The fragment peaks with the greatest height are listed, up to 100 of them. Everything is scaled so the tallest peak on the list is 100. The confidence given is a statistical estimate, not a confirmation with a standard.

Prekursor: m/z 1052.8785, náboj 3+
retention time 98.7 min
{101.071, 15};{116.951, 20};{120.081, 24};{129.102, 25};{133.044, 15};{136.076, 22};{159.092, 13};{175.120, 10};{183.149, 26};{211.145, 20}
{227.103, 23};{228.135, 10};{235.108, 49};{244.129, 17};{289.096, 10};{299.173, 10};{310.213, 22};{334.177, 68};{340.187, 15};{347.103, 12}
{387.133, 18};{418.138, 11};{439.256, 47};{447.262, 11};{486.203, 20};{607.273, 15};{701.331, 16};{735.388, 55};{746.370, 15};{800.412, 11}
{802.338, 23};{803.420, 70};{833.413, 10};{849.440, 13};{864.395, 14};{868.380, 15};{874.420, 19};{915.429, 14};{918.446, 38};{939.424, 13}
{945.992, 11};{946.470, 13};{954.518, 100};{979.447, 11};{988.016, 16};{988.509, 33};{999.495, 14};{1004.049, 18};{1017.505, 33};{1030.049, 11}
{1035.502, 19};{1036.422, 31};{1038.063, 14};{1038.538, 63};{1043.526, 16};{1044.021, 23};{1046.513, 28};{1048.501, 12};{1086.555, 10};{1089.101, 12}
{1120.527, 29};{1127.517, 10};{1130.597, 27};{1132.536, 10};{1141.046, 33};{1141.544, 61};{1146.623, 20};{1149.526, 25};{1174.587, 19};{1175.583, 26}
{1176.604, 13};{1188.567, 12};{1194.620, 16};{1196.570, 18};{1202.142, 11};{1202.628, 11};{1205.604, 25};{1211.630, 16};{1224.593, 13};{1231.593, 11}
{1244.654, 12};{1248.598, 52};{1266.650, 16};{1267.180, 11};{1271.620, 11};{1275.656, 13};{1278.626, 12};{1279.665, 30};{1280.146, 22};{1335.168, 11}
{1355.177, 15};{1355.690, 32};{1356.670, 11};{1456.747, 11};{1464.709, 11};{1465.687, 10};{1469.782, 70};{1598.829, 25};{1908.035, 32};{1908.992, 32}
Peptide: YAVIC[+57.0215]QEN[+0.9840]GLVPIVEPEILVDGPHDIHK selected as M+1 (good)
PTMs: carbamidomethylation on C5 and deamidation on N8 | Theoretical neutral mass: 3154.6009 Da | Bonds covered: 14 of 27 | Precursor neutral mass: 3155.614 Da (M+1 peak) | Residues the ladder does not order: Y1-A2, C5-E7, G9-L10, P12-I13, P16-I18, G22-K28
Ions assigned:
y17 2+ 954.518
y7 803.420
y13 1469.782
b3 334.177
y13 2+ 735.388
b11 1248.598
b2 235.108
PIVE internal 439.256
y8 918.446
y9 1017.505
y12-NH3 1355.690
y17 1908.035
y10 1130.597
PI-CO internal 183.149
y1-H2O 129.102
b10 1149.526
y14 1598.829
EP internal 227.103
Imm-Y 136.076
LVP internal 310.213
y21 2+ 1146.623
PI internal 211.145
y18 2+ 1004.049
y23-NH3 2+ 1266.650
PEI internal 340.187
Imm-C(cam) 133.044
Imm-Q 101.071
y24 2+ 1355.177
y9-H2O 999.495
b7 864.395
y15 2+ 849.440
y20 2+ 1089.101
y22-NH3 2+ 1202.628
C[+57.0215]QE internal 418.138
b4 447.262
y22-H2O 2+ 1202.142
C[+57.0215]Q internal 289.096

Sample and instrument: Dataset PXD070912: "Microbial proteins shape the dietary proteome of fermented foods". enzyme=trypsin. The fragmentation method was HCD, and the measurements were made on Orbitrap Exploris 480.